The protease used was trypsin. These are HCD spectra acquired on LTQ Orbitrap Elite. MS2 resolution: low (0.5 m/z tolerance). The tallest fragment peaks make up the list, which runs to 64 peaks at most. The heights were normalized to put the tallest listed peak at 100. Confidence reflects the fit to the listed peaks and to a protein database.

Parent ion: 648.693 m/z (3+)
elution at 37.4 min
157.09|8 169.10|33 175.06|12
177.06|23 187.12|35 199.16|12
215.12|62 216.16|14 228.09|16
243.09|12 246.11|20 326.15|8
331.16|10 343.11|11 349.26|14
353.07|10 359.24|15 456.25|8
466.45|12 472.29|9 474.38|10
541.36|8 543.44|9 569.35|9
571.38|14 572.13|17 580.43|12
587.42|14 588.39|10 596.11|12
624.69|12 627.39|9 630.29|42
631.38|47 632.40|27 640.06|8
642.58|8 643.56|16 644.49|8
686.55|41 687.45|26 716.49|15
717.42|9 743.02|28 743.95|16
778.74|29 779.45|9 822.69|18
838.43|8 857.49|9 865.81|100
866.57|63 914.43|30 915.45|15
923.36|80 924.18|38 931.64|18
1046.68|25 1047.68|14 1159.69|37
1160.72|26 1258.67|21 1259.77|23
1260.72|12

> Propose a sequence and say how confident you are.
#1 VDSSALLVIDSKNENIVK (99%)

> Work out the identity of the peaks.
246.11 (y(2)+ +VK); 359.24 (y(3)+ +I); 716.49 (y(6)+ +NEN); 931.64 (y(8)+ +SK); 466.45 (y(8)++); 1046.68 (y(9)+ +D); 1159.69 (y(10)+ +I); 580.43 (y(10)++); 1258.67 (y(11)+ +V); 630.29 (y(11)++); 743.02 (y(13)++ +LL); 778.74 (y(14)++ +A); 865.81 (y(16)++ +SS); 923.36 (y(17)++ +D); 215.12 (b(2)+ +VD); 456.25 (y(4)-NH3+); 187.12 (a(2)+); 686.55 (y(12)++ or b(7)+); 717.42 (y(6)+ iso1); 1047.68 (y(9)+ iso1); 1160.72 (y(10)+ iso1)

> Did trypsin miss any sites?
The number of missed sites is 1: after K12.

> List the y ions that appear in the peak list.
y2, y3, y6, y8, y9, y10, y11, y13, y14, y16 and y17.

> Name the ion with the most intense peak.
m/z 865.81 is due to y(16)++, that is, the last 16 residues (SSALLVIDSKNENIVK), charge 2+.

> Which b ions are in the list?
b2.